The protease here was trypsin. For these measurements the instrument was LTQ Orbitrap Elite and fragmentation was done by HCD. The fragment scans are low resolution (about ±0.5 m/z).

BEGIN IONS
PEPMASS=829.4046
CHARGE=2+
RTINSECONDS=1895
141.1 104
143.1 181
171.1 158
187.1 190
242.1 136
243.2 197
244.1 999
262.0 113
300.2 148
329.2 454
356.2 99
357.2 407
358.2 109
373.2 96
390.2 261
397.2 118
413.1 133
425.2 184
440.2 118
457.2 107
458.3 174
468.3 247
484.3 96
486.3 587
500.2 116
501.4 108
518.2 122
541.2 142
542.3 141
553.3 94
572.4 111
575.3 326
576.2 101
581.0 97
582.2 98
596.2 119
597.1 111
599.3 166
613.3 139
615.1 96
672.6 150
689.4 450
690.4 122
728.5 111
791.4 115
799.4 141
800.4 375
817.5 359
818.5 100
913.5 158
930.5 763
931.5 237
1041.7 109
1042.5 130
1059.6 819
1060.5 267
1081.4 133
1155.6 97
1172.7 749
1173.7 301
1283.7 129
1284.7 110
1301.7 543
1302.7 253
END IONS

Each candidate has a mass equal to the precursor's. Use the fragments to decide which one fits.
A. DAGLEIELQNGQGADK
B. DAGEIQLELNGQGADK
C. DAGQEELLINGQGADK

Select A (DAGLEIELQNGQGADK).

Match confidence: confident, 99%
Interpreted peaks: 187.1: b2, 244.1: b3, 262.0: y2, 329.2: a4, 357.2: b4, 358.2: b4 iso1, 390.2: y4, 458.3: a5, 468.3: b5-H2O, 486.3: b5, 518.2: y5, 575.3: y6, 576.2: y6 iso1, 599.3: b6, 689.4: y7, 690.4: y7 iso1, 728.5: b7, 799.4: y8-H2O, 800.4: y8-NH3, 817.5: y8, 818.5: y8 iso1, 913.5: y9-NH3, 930.5: y9, 931.5: y9 iso1, 1042.5: y10-NH3, 1059.6: y10, 1060.5: y10 iso1, 1155.6: y11-NH3, 1172.7: y11, 1173.7: y11 iso1, 1283.7: y12-H2O, 1284.7: y12-H2O iso1, 1301.7: y12, 1302.7: y12 iso1